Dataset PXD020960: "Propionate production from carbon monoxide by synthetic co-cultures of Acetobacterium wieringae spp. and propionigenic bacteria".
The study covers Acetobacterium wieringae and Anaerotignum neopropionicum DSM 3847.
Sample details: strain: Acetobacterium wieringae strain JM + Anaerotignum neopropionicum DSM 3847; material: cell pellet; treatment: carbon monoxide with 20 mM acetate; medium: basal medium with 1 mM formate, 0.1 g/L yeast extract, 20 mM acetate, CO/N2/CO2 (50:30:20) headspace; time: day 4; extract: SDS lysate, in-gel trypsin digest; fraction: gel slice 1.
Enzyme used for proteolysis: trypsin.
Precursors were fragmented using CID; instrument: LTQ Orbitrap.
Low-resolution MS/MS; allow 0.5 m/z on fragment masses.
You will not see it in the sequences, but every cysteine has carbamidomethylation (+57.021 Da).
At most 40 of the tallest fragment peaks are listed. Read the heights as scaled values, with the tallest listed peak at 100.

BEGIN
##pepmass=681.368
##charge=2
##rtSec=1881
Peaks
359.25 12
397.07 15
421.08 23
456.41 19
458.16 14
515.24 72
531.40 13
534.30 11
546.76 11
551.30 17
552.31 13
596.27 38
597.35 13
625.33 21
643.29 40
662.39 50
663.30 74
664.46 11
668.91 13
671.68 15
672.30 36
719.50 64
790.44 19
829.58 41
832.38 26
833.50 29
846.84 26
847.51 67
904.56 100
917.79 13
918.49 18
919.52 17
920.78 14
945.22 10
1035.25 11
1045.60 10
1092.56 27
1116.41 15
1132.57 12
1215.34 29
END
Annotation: y6 at 662.39, y7 at 719.50, y8 at 790.44, y9 at 847.51, y10 at 904.56, y12 at 1092.56, y12++ at 546.76, y13++ at 596.27, b5 at 458.16, b8 at 643.29, b12 at 1045.60, b13 at 1116.41, b8-H2O at 625.33, y5 or b6 at 515.24, parent-H2O++ at 672.30
Rank 1: GIVGMGGAGFPTAVK
Match confidence: firm, 99%
Modified residues: none
Elemental formula: C61H100N16O17S
Intensity explained: 54%
Bond coverage: 9 of 14
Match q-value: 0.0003
Neutral mass: 1360.721 Da
Residues the ladder does not order: G1-I2, G4-M5, F10-T12, V14-K15